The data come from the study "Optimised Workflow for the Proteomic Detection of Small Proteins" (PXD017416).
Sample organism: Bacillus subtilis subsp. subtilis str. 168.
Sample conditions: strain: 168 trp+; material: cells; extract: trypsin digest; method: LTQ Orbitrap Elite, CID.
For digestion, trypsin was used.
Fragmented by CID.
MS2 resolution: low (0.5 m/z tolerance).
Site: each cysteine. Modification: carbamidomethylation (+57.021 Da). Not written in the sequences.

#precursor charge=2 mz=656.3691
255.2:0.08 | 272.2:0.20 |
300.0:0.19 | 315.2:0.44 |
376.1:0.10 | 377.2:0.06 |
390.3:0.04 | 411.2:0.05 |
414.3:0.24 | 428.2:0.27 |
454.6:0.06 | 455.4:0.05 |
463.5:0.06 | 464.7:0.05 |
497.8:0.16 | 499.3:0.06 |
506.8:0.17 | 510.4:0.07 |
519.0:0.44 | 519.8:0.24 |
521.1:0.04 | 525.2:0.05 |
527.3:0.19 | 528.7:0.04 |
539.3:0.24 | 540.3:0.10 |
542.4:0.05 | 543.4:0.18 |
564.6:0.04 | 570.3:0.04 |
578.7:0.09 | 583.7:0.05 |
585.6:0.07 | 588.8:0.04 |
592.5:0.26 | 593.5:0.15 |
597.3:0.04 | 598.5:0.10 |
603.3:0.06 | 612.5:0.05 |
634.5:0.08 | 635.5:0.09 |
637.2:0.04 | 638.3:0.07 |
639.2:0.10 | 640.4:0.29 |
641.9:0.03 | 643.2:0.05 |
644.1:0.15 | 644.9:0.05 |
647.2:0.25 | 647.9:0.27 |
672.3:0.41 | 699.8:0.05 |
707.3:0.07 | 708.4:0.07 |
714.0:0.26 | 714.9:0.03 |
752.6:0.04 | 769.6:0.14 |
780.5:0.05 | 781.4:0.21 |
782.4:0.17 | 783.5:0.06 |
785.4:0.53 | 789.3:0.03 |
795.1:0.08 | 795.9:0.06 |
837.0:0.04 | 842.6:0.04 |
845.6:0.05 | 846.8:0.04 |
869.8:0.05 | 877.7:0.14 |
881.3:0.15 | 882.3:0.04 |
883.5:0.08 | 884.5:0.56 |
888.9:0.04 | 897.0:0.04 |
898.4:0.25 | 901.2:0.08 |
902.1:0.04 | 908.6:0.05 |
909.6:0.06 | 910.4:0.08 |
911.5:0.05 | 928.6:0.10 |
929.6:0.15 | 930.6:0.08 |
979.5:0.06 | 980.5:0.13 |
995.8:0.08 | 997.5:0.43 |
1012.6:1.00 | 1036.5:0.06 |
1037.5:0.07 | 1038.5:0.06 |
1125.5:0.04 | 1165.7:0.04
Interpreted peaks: a2 at 272.2 | b2 at 300.0 | y3 at 315.2 | b3-NH3 at 411.2 | y4 at 414.3 | b3 at 428.2 | a4 at 499.3 | y9²⁺ at 506.8 | b4-NH3 at 510.4 | y5-H2O at 525.2 | b4 at 527.3 | y5 at 543.4 | b5 at 640.4 | p-H2O²⁺ at 647.2 | y6 at 672.3 | b6 at 769.6 | y7 at 785.4 | y8 at 884.5 | b7 at 898.4 | b8-H2O at 979.5 | b8-NH3 at 980.5 | b8 at 997.5 | y9 at 1012.6 | b10 at 1165.7
Peptide: WIQVLEEVPAK (confidence 99%)
Modified residues: none
Molecular formula: C62H98N14O17
Precursor error: +0.2 ppm
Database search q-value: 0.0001
Source protein: Putative metal-dependent hydrolase YfiT (yfiT, O31562)
Species: Bacillus subtilis
Stretches of unproven order: W1-I2, P9-A10